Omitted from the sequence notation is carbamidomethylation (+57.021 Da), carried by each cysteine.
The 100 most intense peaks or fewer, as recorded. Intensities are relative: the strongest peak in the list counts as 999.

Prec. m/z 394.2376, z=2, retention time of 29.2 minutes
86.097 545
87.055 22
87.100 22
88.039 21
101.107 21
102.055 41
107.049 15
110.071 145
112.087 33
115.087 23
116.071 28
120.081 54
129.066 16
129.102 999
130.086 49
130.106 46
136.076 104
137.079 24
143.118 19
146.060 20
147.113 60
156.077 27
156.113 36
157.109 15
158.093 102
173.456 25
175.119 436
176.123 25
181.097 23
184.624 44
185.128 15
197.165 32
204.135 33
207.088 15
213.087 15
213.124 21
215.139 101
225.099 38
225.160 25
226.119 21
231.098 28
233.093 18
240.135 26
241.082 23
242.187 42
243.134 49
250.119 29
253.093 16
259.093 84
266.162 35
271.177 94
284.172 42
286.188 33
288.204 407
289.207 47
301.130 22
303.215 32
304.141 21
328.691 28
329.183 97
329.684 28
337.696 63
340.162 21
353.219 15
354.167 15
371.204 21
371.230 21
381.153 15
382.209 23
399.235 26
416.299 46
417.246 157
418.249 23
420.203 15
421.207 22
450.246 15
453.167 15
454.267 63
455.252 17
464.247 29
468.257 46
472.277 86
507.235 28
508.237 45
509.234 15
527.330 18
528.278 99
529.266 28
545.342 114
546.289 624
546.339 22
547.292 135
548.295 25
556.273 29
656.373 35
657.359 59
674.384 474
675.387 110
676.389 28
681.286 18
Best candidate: SLGLEIR
Reliability: tentative, 55%
Lower-ranked matches: TGVIELR, doubtful, 5%
Another sequence also explains some of the peaks.
Neutral mass: 786.461 Da
Fragment ions (best match): 86.097 [imm L/I] | 175.119 [y1] | 288.204 [y2] | 417.246 [y3] | 158.093 [y1-NH3] | 271.177 [y2-NH3] | 289.207 [y2 iso1] | 102.055 [imm E] | 112.087 [imm R-NH3] | 240.135 [b3-H2O] | 399.235 [y3-H2O] | 176.123 [y1 iso1] | 418.249 [y3 iso1] | 87.100 [imm L/I iso1] | 371.230 [b4] | 157.109 [y1-H2O] | 353.219 [b4-H2O]

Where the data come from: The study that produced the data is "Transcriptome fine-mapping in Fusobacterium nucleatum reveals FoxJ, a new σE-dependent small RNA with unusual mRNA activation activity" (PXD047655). Sampled organism(s): Fusobacterium nucleatum subsp. nucleatum ATCC 23726. Recorded for this sample: strain: ATCC 23726; material: cells; genome: NZ_CP028109.1. The protein sample was treated with trypsin for digestion. Note that the data were acquired on Orbitrap Fusion with HCD fragmentation.